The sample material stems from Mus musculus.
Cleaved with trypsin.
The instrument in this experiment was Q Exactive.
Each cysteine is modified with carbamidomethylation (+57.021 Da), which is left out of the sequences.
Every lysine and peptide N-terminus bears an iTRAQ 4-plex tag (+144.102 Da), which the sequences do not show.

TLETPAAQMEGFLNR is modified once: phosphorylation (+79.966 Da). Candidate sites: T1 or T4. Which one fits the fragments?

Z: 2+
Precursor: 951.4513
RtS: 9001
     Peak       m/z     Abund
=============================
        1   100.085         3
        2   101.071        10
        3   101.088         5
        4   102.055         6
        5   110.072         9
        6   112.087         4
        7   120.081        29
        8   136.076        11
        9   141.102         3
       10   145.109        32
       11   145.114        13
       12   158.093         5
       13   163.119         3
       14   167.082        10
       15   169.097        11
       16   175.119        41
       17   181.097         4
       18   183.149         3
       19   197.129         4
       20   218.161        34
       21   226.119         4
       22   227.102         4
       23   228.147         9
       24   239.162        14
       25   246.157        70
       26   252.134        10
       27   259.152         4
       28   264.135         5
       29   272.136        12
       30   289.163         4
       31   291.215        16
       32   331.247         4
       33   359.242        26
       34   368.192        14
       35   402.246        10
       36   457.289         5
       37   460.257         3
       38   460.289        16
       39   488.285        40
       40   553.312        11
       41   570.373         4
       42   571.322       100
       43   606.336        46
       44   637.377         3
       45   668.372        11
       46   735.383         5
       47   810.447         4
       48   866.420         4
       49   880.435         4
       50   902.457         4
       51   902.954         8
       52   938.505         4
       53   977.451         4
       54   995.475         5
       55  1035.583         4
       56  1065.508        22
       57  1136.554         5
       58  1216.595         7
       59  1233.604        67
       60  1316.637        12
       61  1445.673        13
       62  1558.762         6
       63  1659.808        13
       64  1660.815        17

The site is T4, that is, TLET[+79.9663]PAAQMEGFLNR. The observation of b1 at 246.157, b2 at 359.242 and b3 at 488.285 is consistent with T4 and inconsistent with T1.

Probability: 0.99
Assignments:
101.071  imm. Q
102.055  imm. E
112.087  imm. R-NH3
120.081  imm. F
141.102  internal PA-CO
145.109  whole tag
158.093  y1-NH3
169.097  internal PA
175.119  y1
218.161  a1
246.157  b1
272.136  y2-NH3
289.163  y2
331.247  a2
359.242  b2
368.192  internal PAAQ
402.246  y3
460.289  a3
488.285  b3
571.322  b4-H3PO4
606.336  y5
668.372  b5-H3PO4
735.383  y6
810.447  b7-H3PO4
866.420  y7
902.457  prec-H3PO4²⁺
902.954  prec-H3PO4²⁺ isotope
938.505  b8-H3PO4
977.451  y8-NH3
1065.508  y9
1136.554  y10
1233.604  y11
1316.637  y12-H3PO4
1445.673  y13-H3PO4
1558.762  y14-H3PO4